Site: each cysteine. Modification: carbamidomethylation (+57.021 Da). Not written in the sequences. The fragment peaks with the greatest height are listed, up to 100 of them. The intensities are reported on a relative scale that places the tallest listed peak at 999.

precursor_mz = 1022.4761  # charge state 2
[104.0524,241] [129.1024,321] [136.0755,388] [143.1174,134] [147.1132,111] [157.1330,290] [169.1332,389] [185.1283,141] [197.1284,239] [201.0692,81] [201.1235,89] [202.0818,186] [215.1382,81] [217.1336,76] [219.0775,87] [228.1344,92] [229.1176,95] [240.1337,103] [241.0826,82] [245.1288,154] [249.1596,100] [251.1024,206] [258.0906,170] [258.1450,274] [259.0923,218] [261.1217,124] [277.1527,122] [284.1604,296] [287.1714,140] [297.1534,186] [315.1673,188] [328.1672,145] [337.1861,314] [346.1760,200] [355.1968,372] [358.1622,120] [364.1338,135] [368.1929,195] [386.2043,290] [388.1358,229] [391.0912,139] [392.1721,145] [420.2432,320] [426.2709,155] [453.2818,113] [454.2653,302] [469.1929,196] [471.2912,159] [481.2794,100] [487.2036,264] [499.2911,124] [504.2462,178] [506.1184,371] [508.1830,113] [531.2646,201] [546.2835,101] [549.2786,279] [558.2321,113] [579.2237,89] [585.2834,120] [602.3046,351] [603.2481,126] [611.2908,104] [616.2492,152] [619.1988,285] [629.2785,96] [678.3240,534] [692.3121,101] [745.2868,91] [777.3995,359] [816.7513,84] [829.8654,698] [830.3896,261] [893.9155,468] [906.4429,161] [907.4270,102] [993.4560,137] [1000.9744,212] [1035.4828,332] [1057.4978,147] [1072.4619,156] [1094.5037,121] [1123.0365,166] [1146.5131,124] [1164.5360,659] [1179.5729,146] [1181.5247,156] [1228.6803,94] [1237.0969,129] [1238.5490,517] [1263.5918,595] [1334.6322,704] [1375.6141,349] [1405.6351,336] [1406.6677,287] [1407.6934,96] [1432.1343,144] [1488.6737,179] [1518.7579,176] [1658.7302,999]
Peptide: GSMSYLAAVEEEVEESSVK
Est. probability: 0.98
Could also be: -
Mods: none | Molecular formula: C86H138N20O35S | Calculated mass: 2042.9354 Da | Intensity explained: 29% | Cleavages seen: 11 of 18 | Neutral mass: 2042.938 Da | Order taken from the database: G1-Y5, L6-A7, S16-V18
Peak identities:
104.0524: immonium M
129.1024: y1-H2O
136.0755: immonium Y
147.1132: y1
258.0906: b3-H2O
358.1622: internal VEE
388.1358: internal EEE
420.2432: y4
487.2036: internal VEEE
508.1830: b5-H2O
549.2786: y5
678.3240: y6
692.3121: b7-H2O
777.3995: y7
906.4429: y8
1035.4828: y9
1146.5131: y10-H2O
1164.5360: y10
1263.5918: y11
1334.6322: y12
1518.7579: y14

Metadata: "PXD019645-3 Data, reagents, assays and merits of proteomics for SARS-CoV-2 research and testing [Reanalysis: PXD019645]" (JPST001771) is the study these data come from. Proteins were cut into peptides with trypsin. The mass spectrometer was Orbitrap Fusion Lumos.